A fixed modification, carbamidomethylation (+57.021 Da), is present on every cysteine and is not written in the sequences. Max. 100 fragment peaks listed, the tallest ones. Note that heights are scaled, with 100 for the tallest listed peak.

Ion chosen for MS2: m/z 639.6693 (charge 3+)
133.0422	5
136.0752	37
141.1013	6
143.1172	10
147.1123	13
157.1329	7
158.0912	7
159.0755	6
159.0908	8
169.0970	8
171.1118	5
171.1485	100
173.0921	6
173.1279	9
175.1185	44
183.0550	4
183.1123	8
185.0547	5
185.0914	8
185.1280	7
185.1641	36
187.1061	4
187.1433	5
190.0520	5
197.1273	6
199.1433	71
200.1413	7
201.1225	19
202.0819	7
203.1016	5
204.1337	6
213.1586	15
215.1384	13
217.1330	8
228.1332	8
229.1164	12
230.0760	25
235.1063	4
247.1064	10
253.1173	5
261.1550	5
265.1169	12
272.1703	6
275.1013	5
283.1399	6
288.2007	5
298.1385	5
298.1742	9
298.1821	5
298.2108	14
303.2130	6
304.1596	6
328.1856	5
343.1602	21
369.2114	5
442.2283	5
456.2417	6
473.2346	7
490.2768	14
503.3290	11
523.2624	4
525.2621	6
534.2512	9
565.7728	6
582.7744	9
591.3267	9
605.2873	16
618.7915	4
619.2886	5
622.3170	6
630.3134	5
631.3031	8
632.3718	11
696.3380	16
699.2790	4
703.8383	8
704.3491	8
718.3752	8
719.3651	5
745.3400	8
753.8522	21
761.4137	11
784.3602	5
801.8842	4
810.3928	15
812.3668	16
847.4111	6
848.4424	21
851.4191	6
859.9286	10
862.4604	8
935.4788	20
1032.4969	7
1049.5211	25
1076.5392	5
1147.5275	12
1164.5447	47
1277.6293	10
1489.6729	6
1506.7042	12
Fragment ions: y1-17 = 158.0912, a2 = 171.1485, int SI-28 = 173.1279, y1 = 175.1185, int SI-18 = 183.1123, int VI-28 = 185.1641, b2 = 199.1433, y3-17(2+) = 200.1413, int SI = 201.1225, int NS = 202.0819, int VI = 213.1586, int NL = 228.1332, int ID = 229.1164, int DN = 230.0760, b3 = 298.2108, y2 = 303.2130, int VID = 328.1856, int IDN = 343.1602, int VIDN = 442.2283, int IDNL = 456.2417, y4 = 503.3290, y9(2+) = 525.2621, y10(2+) = 582.7744, y11-18(2+) = 630.3134, y5 = 632.3718, y12(2+) = 696.3380, y13-17(2+) = 745.3400, y13(2+) = 753.8522, y6 = 761.4137, y14-17(2+) = 801.8842, y14(2+) = 810.3928, y7 = 848.4424, y15-17(2+) = 851.4191, y15(2+) = 859.9286, y8 = 935.4788, y9-17 = 1032.4969, y9 = 1049.5211, y10-17 = 1147.5275, y10 = 1164.5447, y11 = 1277.6293, y13-17 = 1489.6729, y13 = 1506.7042
Call: VVVIDNLDNSSEESIKR
Reliability: secure
Also possible: -
Modified residues: none
Molecular formula: C80H137N23O31
Monoisotopic mass: 1915.9851 Da
Bonds covered: 14 of 16
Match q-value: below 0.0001
From protein: UDP-glucose 4-epimerase (GALE1, B5Y3S0)
Taxon: Phaeodactylum tricornutum
Measured neutral mass: 1915.986 Da

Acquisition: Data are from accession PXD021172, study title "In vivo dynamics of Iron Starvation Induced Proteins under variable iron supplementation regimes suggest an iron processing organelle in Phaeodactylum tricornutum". Sample from Phaeodactylum tricornutum. The sample: material: cells. The proteins were cleaved with trypsin. Instrument used: Q Exactive Plus.